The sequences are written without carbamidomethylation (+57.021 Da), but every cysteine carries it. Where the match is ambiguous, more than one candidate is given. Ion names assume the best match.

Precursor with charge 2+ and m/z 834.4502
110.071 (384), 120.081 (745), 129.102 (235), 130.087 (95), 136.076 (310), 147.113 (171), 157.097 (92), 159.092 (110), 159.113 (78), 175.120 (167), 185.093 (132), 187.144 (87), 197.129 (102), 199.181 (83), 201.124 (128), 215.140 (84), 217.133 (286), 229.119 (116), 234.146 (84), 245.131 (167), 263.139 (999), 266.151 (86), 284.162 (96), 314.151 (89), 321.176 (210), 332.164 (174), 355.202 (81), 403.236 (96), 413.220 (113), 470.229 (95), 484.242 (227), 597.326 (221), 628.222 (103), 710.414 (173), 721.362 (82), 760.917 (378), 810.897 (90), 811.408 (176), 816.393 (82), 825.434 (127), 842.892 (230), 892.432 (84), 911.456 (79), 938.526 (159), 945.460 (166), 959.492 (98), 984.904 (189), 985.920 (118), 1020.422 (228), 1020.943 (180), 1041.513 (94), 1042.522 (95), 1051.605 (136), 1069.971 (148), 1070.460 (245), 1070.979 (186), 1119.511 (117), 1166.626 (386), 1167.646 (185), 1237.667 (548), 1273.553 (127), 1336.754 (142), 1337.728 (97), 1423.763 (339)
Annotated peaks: 120.081 = immonium F, 129.102 = y1-H2O, 130.087 = y1-NH3, 136.076 = immonium Y, 147.113 = y1, 157.097 = int. PS-CO, 185.093 = int. PS, 201.124 = int. DL-CO, 217.133 = a2, 229.119 = int. DL, 234.146 = y2, 245.131 = b2, 266.151 = int. PSV-H2O, 284.162 = int. PSV, 314.151 = b3-H2O, 321.176 = y3, 332.164 = b3, 355.202 = int. PSVA, 413.220 = b4-H2O, 470.229 = int. PSVAD, 484.242 = y4, 597.326 = y5, 710.414 = y6, 760.917 = y14²⁺, 825.434 = prec-H2O²⁺, 938.526 = y8, 1051.605 = y9, 1166.626 = y10, 1237.667 = y11, 1336.754 = y12, 1423.763 = y13
Top candidate: FPSVADLDIILYSSK (99%)
Modified residues: none | Formula: C78H122N16O24 | Theoretical neutral mass: 1666.8818 Da | Precursor mass error: +2.4 ppm | Cleavages seen: 13 of 14 | Neutral mass: 1666.886 Da

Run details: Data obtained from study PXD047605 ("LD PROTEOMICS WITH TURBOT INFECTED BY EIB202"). The sample was sourced from Scophthalmus maximus. Sample details: material: liver lipid droplets; time: 48 hours post-injection; treatment: PBS injection (control). Proteins were proteolysed with trypsin. Peptides were fragmented with HCD and the spectra were recorded on Q Exactive HF.